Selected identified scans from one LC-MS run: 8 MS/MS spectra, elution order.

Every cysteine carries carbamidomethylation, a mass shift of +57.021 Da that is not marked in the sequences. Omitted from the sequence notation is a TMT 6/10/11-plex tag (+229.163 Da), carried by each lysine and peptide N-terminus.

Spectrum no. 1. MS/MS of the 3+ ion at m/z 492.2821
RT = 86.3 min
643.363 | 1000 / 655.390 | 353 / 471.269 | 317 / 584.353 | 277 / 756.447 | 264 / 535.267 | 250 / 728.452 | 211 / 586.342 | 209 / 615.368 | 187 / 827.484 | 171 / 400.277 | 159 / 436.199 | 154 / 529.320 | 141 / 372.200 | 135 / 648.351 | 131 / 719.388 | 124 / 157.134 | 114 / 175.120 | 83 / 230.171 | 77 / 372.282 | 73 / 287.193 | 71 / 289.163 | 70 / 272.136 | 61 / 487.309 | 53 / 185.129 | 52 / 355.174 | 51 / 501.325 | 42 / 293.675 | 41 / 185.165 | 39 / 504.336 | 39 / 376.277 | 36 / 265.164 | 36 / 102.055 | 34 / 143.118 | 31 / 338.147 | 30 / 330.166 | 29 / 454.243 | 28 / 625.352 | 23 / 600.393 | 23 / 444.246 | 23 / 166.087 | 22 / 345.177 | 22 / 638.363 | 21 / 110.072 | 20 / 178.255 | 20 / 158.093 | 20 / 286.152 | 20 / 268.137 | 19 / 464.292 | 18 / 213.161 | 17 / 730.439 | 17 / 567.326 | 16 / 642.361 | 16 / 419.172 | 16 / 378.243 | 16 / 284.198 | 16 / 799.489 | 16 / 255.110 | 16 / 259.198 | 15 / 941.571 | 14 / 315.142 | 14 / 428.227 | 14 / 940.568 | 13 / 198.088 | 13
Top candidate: GLEGGIALVM(+15.99)NR
Probability: 0.99
Not ruled out: -
Modifications: oxidation on M10
Protein: FAD linked oxidase domain protein (Dhaf_4383, B8FVI6)
Protein positions: 71-82
Observed mass: 1473.824 Da
Fragment ions: 102.06 [immonium E], 157.13 [int(IA-CO)], 158.09 [y1-NH3], 175.12 [y1], 185.13 [int(IA)], 185.17 [int(LV-CO)], 213.16 [int(LV)], 230.17 [intact tag], 259.20 [a1], 268.14 [y4++], 272.14 [y2-NH3], 284.20 [int(ALV)], 287.19 [b1], 289.16 [y2], 372.20 [y3-CH4SO], 372.28 [a2], 400.28 [b2], 419.17 [y3-NH3], 436.20 [y3], 471.27 [y4-CH4SO], 501.33 [a3], 529.32 [b3], 535.27 [y4], 584.35 [y5-CH4SO], 586.34 [b4], 615.37 [a5], 625.35 [b5-H2O], 643.36 [b5], 648.35 [y5], 655.39 [y6-CH4SO], 719.39 [y6], 728.45 [a6], 756.45 [b6], 799.49 [a7], 827.48 [b7], 940.57 [b8], 941.57 [b8 M+1]

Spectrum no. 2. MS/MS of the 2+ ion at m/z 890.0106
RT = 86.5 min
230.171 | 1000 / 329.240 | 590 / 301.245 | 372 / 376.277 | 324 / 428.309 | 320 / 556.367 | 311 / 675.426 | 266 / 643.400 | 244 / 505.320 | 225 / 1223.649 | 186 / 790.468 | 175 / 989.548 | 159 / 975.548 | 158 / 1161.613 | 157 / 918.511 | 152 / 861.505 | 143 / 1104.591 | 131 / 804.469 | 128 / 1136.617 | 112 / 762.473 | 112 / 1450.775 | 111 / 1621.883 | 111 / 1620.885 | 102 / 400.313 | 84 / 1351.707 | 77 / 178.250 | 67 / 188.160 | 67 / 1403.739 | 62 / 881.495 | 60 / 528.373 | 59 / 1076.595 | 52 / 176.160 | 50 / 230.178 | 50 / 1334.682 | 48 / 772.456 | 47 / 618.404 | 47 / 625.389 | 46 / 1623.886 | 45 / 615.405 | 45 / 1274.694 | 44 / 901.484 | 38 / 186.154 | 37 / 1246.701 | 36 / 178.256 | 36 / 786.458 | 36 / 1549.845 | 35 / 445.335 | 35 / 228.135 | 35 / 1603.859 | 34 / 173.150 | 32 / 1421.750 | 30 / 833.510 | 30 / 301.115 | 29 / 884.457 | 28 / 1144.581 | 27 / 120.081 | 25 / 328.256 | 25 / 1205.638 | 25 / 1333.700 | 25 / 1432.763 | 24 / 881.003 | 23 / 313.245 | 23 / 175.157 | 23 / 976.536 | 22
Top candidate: VVQSFANEGIEK
Probability: 0.99
Not ruled out: -
Modifications: only the fixed ones
Protein: ABC transporter related (Dhaf_2528, B8FUE1)
Protein positions: 210-221
Observed mass: 1778.007 Da
Fragment ions: 120.08 [immonium F], 228.14 [int(VQ)], 230.17 [intact tag], 301.12 [int(NEG)], 301.25 [a1], 329.24 [b1], 376.28 [y1], 400.31 [a2], 428.31 [b2], 505.32 [y2], 528.37 [a3], 556.37 [b3], 615.41 [a4], 618.40 [y3], 625.39 [b4-H2O], 643.40 [b4], 675.43 [y4], 762.47 [a5], 772.46 [b5-H2O], 786.46 [y5-H2O], 790.47 [b5], 804.47 [y5], 833.51 [a6], 861.51 [b6], 881.00 [parent-H2O++], 881.50 [parent-NH3++], 901.48 [y6-NH3], 918.51 [y6], 975.55 [b7], 989.55 [y7], 1076.60 [a8], 1104.59 [b8], 1136.62 [y8], 1144.58 [b9-NH3], 1161.61 [b9], 1205.64 [y9-H2O], 1223.65 [y9], 1246.70 [a10], 1274.69 [b10], 1333.70 [y10-H2O], 1334.68 [y10-NH3], 1351.71 [y10], 1403.74 [b11], 1432.76 [y11-H2O], 1450.78 [y11]

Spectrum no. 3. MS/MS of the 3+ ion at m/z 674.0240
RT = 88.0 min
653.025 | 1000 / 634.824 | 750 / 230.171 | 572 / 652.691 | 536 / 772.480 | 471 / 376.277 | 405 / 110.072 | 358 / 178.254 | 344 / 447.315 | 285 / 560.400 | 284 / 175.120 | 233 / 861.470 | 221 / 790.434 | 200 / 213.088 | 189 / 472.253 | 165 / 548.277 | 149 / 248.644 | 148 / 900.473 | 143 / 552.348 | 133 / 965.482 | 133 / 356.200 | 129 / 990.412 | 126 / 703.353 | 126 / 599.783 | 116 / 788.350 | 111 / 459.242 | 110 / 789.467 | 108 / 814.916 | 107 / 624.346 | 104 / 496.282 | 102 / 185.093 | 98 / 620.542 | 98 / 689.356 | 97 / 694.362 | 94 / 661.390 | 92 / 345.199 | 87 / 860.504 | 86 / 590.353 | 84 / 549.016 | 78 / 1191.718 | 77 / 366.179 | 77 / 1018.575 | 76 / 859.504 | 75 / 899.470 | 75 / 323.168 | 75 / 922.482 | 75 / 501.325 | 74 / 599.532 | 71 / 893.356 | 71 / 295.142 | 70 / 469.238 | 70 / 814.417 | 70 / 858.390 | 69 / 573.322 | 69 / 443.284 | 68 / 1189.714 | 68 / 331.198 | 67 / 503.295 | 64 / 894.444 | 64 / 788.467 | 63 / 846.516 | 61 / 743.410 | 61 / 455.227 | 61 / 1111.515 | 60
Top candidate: VNFAEALAAEM(+15.99)RPAER
Probability: 0.90
Not ruled out: -
Modifications: oxidation on M11
Protein: Uncharacterized protein (Dhaf_4123, B8FTP0)
Protein positions: 38-53
Observed mass: 2019.050 Da
Fragment ions: 175.12 [y1], 230.17 [intact tag], 443.28 [b2], 455.23 [y4-NH3], 472.25 [y4], 573.32 [b3-NH3], 590.35 [b3], 652.69 [parent-CH4SO+++], 653.03 [parent-CH4SO+++ M+1], 661.39 [b4], 790.43 [b5], 814.92 [b13-NH3++], 861.47 [b6]

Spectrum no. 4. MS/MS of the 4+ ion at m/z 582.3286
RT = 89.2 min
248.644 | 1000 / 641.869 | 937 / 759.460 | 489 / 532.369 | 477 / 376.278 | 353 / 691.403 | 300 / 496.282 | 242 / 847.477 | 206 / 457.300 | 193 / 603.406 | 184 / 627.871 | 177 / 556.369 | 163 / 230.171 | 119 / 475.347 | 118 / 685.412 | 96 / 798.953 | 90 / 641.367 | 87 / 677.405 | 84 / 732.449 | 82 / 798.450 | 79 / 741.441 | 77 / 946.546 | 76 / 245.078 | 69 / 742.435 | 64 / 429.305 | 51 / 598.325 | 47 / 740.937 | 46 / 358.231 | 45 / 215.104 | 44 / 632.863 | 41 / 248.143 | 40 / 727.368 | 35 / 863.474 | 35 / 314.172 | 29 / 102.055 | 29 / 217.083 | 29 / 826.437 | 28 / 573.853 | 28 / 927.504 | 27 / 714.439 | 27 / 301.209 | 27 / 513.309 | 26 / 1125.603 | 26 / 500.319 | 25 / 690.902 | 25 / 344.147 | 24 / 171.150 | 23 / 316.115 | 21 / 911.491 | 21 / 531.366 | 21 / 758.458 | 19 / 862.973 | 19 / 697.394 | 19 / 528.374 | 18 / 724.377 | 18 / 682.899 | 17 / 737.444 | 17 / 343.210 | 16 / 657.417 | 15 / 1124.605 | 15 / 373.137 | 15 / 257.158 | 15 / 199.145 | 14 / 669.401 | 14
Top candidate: SPLDKFIVDEPSVHER
Probability: 0.90
Not ruled out: -
Modifications: only the fixed ones
Protein: Phosphoenolpyruvate carboxykinase (ATP) (pckA, B8FZX0)
Protein positions: 43-58
Observed mass: 2325.285 Da
Fragment ions: 102.06 [immonium E], 230.17 [intact tag], 500.32 [b5++], 573.85 [b6++], 724.38 [y6], 737.44 [b9++]

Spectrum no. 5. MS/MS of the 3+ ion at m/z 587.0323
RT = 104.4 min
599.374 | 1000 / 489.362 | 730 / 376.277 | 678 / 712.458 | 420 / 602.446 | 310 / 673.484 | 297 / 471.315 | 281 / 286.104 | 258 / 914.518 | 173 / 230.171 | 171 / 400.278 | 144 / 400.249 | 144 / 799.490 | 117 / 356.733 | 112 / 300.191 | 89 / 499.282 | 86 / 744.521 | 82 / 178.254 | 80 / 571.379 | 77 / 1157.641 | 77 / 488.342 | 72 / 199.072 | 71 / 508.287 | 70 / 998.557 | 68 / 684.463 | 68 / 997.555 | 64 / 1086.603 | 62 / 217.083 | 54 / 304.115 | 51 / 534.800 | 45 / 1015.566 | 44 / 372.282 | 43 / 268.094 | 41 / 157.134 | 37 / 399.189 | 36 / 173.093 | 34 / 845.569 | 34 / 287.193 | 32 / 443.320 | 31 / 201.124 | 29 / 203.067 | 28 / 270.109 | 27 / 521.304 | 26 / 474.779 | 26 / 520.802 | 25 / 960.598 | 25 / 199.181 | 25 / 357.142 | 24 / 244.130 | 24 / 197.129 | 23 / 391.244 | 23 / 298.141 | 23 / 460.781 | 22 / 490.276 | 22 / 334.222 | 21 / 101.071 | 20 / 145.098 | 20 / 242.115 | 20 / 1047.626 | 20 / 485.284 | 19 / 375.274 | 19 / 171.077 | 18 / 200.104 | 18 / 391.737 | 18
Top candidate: GLAQISDTAALLK
Probability: 0.99
Not ruled out: -
Modifications: only the fixed ones
Protein: Aspartyl/glutamyl-tRNA(Asn/Gln) amidotransferase subunit B (gatB, B8FP47)
Protein positions: 417-429
Observed mass: 1758.075 Da
Fragment ions: 101.07 [immonium Q], 145.10 [int(TA-CO)], 173.09 [int(TA)], 199.07 [int(DT-H2O)], 200.10 [int(AQ)], 201.12 [int(IS)], 203.07 [int(SD)], 217.08 [int(DT)], 230.17 [intact tag], 244.13 [int(TAA)], 286.10 [int(SDT-H2O)], 287.19 [b1], 304.12 [int(SDT)], 372.28 [a2], 376.28 [y1], 400.28 [b2], 443.32 [a3], 471.32 [b3], 489.36 [y2], 571.38 [a4], 599.37 [b4], 602.45 [y3], 673.48 [y4], 684.46 [a5], 712.46 [b5], 744.52 [y5], 799.49 [b6], 845.57 [y6], 914.52 [b7], 960.60 [y7], 997.56 [b8-H2O], 998.56 [b8-H2O M+1], 1015.57 [b8], 1047.63 [y8], 1086.60 [b9], 1157.64 [b10]

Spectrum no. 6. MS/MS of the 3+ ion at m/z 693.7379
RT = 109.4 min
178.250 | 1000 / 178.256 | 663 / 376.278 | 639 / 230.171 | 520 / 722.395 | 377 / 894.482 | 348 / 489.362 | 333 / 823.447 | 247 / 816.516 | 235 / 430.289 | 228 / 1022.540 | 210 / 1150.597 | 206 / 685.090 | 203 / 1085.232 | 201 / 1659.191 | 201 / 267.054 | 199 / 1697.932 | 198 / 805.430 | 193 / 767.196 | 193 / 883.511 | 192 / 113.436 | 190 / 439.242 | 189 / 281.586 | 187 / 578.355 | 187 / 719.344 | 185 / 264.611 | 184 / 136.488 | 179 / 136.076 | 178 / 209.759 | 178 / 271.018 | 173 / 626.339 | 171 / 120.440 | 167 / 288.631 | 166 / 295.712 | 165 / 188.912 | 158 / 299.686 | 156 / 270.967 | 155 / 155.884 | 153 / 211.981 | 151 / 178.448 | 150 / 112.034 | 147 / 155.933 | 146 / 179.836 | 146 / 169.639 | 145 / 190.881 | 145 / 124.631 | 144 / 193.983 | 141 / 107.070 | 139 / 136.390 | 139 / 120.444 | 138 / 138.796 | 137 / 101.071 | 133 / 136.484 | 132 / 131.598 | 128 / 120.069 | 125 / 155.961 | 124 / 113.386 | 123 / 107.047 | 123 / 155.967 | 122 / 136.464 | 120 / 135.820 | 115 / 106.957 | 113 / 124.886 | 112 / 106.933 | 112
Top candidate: SIYETAQQLAQQIK
Probability: 0.99
Not ruled out: -
Modifications: only the fixed ones
Protein: UPF0342 protein DSY2926 (DSY2926, Q24TC7)
Protein positions: 2-15
Observed mass: 2078.192 Da
Fragment ions: 101.07 [immonium Q], 136.08 [immonium Y], 230.17 [intact tag], 376.28 [y1], 430.29 [b2], 489.36 [y2], 722.40 [b4], 805.43 [b5-H2O], 816.52 [y5], 823.45 [b5], 894.48 [b6], 1022.54 [b7], 1150.60 [b8]

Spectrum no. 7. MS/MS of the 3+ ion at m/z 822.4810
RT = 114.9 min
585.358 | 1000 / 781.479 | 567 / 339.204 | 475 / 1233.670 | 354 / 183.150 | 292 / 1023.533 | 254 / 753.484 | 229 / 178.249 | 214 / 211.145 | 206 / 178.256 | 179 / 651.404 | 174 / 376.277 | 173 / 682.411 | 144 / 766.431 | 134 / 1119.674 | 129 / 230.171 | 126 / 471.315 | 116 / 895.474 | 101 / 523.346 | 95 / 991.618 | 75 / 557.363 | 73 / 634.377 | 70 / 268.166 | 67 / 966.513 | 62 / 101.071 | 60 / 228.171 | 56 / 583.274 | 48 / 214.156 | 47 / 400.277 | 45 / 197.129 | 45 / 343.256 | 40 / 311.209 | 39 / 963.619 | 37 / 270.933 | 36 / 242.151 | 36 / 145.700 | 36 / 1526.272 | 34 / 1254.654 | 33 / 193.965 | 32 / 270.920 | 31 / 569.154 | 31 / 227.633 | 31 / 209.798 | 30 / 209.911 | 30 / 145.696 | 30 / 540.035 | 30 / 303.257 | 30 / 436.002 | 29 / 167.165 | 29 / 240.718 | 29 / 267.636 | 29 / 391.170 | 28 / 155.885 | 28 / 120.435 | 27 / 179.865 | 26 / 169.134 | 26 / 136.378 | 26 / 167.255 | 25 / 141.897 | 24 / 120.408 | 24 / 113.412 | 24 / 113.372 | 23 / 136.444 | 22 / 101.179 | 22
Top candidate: LGANPVPIQIPIGAEDQFK
Probability: 0.99
Not ruled out: -
Modifications: only the fixed ones
Protein: Elongation factor G (fusA, B8G1W3)
Protein positions: 155-173
Observed mass: 2464.421 Da
Fragment ions: 101.07 [immonium Q], 169.13 [int(PV-CO)], 183.15 [int(PI-CO)], 197.13 [int(PV)], 211.15 [int(PI)], 214.16 [int(IQ-CO)], 230.17 [intact tag], 242.15 [int(IQ)], 268.17 [int(PIG)], 339.20 [int(PIQ)], 343.26 [b1], 376.28 [y1], 400.28 [b2], 471.32 [b3], 523.35 [y2], 557.36 [a4], 583.27 [int(PIGAED)], 585.36 [b4], 634.38 [y3-NH3], 651.40 [y3], 682.41 [b5], 753.48 [a6], 766.43 [y4], 781.48 [b6], 895.47 [y5], 963.62 [a8], 966.51 [y6], 991.62 [b8], 1023.53 [y7], 1119.67 [b9], 1233.67 [y9]

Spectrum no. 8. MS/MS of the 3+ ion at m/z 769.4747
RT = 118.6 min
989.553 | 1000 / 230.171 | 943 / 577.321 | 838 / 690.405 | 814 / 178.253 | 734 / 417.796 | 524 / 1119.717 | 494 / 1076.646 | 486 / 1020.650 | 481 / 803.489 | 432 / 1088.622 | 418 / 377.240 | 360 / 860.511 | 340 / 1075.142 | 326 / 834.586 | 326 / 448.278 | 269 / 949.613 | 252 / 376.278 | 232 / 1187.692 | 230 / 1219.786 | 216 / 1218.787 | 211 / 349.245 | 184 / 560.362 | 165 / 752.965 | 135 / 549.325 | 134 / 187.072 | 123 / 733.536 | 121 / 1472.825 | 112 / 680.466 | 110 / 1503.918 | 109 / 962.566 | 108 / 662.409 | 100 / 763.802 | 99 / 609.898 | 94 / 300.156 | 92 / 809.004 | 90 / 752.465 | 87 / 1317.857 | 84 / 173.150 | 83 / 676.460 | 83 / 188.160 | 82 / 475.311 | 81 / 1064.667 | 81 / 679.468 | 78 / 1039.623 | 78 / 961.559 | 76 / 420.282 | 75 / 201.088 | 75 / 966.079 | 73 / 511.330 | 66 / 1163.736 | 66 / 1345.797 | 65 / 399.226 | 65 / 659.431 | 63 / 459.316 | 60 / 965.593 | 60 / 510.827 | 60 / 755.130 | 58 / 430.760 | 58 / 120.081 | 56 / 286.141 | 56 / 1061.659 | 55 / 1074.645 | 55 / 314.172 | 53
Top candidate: FAELLGEVVVADTKK
Probability: 0.99
Not ruled out: -
Modifications: only the fixed ones
Protein: Rubrerythrin (Dhaf_4567, B8FWS0)
Protein positions: 109-123
Observed mass: 2305.402 Da
Fragment ions: 120.08 [immonium F], 187.07 [int(GE)], 201.09 [int(AE)], 230.17 [intact tag], 286.14 [int(GEV)], 300.16 [int(LGE)], 314.17 [int(AEL)], 349.25 [a1], 376.28 [y1], 377.24 [b1], 399.23 [int(LGEV)], 417.80 [y3++], 420.28 [a2], 448.28 [b2], 459.32 [int(TK)], 475.31 [y4++], 510.83 [y5++], 511.33 [y5++ M+1], 549.33 [a3], 560.36 [y6++], 577.32 [b3], 609.90 [y7++], 659.43 [y8++], 662.41 [a4], 690.41 [b4], 733.54 [y2], 752.47 [y10++], 752.97 [y10++ M+1], 763.80 [parent-NH3+++], 803.49 [b5], 809.00 [y11++], 834.59 [y3], 860.51 [b6], 949.61 [y4], 961.56 [a7], 965.59 [y14++], 966.08 [b14++], 989.55 [b7], 1020.65 [y5], 1088.62 [b8], 1119.72 [y6], 1187.69 [b9], 1218.79 [y7], 1219.79 [y7 M+1], 1317.86 [y8], 1472.83 [b12], 1503.92 [y10]

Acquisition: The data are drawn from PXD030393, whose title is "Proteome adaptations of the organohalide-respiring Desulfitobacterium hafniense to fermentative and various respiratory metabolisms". The sample is from Desulfitobacterium hafniense DCB-2. Experimental condition: strain: DCB-2; material: cells; extract: OFF-Gel peptide fraction; fraction: 03. Digestion protease: trypsin. The peptide ions were fragmented by HCD; the mass spectrometer was Orbitrap Fusion Lumos.